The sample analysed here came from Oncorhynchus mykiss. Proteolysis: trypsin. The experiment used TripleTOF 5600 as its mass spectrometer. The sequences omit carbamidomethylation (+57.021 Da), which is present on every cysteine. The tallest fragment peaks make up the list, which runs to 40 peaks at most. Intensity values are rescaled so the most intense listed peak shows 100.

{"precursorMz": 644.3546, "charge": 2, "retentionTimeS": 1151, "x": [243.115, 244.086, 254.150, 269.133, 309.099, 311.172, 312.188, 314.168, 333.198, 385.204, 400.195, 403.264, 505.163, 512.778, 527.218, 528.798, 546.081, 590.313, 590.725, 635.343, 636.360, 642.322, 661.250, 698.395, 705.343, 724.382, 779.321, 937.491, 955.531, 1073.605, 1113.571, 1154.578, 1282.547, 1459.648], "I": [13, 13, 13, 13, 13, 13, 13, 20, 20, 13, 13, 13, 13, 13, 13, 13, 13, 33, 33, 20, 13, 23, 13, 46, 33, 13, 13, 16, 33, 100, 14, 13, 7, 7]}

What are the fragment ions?
m/z 705.343: y6
m/z 1073.605: y9 +VIR
m/z 314.168: b3 +VDV
m/z 698.395: b6 +IRD
m/z 955.531: b8 +KE
m/z 528.798: b9^2 +T
m/z 1113.571: b10 +G
m/z 635.343: parent-18^2

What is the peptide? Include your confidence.
* VDVIRDKETGR (confidence 98%)

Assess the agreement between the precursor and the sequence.
The m/z calculates to 644.3544, so the error is +0.3 ppm.

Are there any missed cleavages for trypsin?
Yes: after R5 and K7 (2 in all).